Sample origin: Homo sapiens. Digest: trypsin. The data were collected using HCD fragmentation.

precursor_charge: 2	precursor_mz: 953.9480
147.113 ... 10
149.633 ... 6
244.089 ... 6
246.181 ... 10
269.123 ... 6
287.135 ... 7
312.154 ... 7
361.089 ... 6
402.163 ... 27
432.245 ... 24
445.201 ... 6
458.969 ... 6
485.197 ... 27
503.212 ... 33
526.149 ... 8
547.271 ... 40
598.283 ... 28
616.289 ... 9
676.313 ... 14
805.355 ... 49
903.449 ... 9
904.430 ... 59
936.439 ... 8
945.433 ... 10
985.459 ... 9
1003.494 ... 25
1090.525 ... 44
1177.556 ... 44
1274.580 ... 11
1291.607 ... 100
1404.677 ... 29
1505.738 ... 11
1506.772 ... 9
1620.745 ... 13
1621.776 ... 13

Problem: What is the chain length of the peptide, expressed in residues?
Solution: It contains 18 residues.

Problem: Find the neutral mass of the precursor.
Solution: Computed: 1905.881 Da. Method: (m/z − 1.00728) × 2.

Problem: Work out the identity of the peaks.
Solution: y12 (1291.607), y8 (904.430), y7 (805.355), y10 (1090.525), y11 (1177.556), y5 (547.271), b5 (503.212), y13 (1404.677), b6-H2O (598.283), b5-H2O (485.197), b4 (402.163), y9 (1003.494), y4 (432.245), y6 (676.313), y15 (1620.745), y12-NH3 (1274.580), y14 (1505.738), y2 (246.181), prec-NH3++ (945.433), y1 (147.113), b6 (616.289), b10-H2O (985.459), b3 (287.135), b3-H2O (269.123)

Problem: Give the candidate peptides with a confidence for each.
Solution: ASQDTINSSVVEEN(deam)GEVK
ID confidence: almost certain, 99%

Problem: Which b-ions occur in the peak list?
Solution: b3, b4, b5 and b6.